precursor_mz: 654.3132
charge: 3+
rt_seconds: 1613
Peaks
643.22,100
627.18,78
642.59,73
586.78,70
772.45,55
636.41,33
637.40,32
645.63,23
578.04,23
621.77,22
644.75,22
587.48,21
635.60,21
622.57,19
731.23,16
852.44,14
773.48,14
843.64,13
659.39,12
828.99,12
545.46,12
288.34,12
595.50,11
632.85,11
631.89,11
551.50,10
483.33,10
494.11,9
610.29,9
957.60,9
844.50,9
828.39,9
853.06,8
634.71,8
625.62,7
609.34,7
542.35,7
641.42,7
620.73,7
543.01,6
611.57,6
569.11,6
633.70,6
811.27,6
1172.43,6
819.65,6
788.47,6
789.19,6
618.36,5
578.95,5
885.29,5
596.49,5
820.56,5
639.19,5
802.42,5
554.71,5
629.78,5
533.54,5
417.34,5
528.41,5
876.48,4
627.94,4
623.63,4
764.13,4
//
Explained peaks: {"y2 +LR": 288.34, "y3 +E": 417.34, "y4 +Q": 545.46, "y5 +N": 659.39, "y6 +L": 772.45, "y7 +A": 843.64, "y8 +N": 957.60, "y10++ +NM[+15.9949]": 610.29, "y12++ +KN": 731.23, "y13++ +D": 788.47, "y14++ +Q": 852.44, "b10++": 595.50, "y4-NH3": 528.41, "y5-H2O": 641.42, "b4-H2O": 483.33, "b14-H2O++": 828.39, "y6 isotope": 773.48}
Sequence: QEQDKNNM[+15.9949]NALNQELR, very strong
Modified residues: oxidation on M8
Explained intensity: 22%
Bonds covered: 11 of 15
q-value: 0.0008
Neutral mass: 1959.918 Da
Order taken from the database: Q1-E2, K5-N6, N7-M8, L15-R16

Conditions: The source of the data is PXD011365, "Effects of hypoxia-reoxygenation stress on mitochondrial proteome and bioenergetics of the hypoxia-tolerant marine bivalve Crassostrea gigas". The sample material stems from Magallana gigas. Recorded for this sample: material: gill mitochondria. Protease used: trypsin. Precursors were fragmented using CID. The fragment scans are low resolution (about ±0.5 m/z).